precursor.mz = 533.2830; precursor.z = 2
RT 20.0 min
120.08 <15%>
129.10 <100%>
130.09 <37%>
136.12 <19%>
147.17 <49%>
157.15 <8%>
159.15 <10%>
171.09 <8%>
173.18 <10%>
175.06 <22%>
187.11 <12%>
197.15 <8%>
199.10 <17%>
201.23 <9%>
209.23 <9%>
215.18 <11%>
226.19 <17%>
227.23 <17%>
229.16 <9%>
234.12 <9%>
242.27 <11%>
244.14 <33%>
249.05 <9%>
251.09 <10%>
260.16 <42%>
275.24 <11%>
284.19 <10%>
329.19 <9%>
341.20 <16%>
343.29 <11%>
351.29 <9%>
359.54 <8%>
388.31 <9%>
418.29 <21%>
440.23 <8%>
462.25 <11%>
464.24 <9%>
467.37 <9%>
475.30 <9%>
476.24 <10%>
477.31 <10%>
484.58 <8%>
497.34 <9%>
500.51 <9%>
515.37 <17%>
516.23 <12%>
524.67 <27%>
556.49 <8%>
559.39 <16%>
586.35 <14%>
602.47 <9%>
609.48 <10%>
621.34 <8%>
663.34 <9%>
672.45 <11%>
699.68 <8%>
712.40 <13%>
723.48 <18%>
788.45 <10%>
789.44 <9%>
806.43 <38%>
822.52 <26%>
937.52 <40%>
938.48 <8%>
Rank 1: KDVNFSDLK (high, 99%)
Elemental formula: C47H76N12O16; Intensity explained: 48%; Cleavages seen: 7 of 8; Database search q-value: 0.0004; Protein match: 2-oxoglutarate dehydrogenase E1 component (sucA, P57388); Residues: 524-532; Order not shown by the fragments: S6-D7
Matched peaks:
120.08 <15%> <imm F>
129.10 <100%> <y1-H2O>
130.09 <37%> <?>
136.12 <19%> <?>
147.17 <49%> <y1>
157.15 <8%> <?>
159.15 <10%> <?>
171.09 <8%> <?>
173.18 <10%> <?>
175.06 <22%> <?>
187.11 <12%> <?>
197.15 <8%> <?>
199.10 <17%> <?>
201.23 <9%> <?>
209.23 <9%> <?>
215.18 <11%> <?>
226.19 <17%> <b2-H2O>
227.23 <17%> <b2-NH3>
229.16 <9%> <?>
234.12 <9%> <?>
242.27 <11%> <y2-H2O>
244.14 <33%> <b2>
249.05 <9%> <?>
251.09 <10%> <?>
260.16 <42%> <y2>
275.24 <11%> <?>
284.19 <10%> <?>
329.19 <9%> <?>
341.20 <16%> <?>
343.29 <11%> <b3>
351.29 <9%> <?>
359.54 <8%> <?>
388.31 <9%> <?>
418.29 <21%> <?>
440.23 <8%> <b4-NH3>
462.25 <11%> <y4>
464.24 <9%> <?>
467.37 <9%> <?>
475.30 <9%> <?>
476.24 <10%> <?>
477.31 <10%> <?>
484.58 <8%> <?>
497.34 <9%> <?>
500.51 <9%> <?>
515.37 <17%> <?>
516.23 <12%> <?>
524.67 <27%> <?>
556.49 <8%> <?>
559.39 <16%> <?>
586.35 <14%> <b5-H2O>
602.47 <9%> <?>
609.48 <10%> <y5>
621.34 <8%> <?>
663.34 <9%> <?>
672.45 <11%> <?>
699.68 <8%> <?>
712.40 <13%> <?>
723.48 <18%> <y6>
788.45 <10%> <b7-H2O>
789.44 <9%> <?>
806.43 <38%> <b7>
822.52 <26%> <y7>
937.52 <40%> <y8>
938.48 <8%> <y8 isotope>

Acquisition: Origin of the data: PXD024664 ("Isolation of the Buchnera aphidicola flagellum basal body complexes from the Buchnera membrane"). Sample from Buchnera aphidicola str. APS (Acyrthosiphon pisum). Buchnera cells isolated from pea aphids, lysed (lysozyme, EDTA, Triton, DNase), pH 10, 5000g spins, 30,000g pellet in TET buffer; SDS-PAGE bands excised; C18 nanoLC-MS/MS on Orbitrap Fusion, HCD; SEQUEST/Proteome Discoverer. Sample conditions: strain: APS (symbiont of Acyrthosiphon pisum); material: Buchnera cells isolated from pea aphids; host: Acyrthosiphon pisum line LSR1, 4th instar. Protease: trypsin. Recorded on Orbitrap Fusion. Fragment tolerance: 0.5 m/z.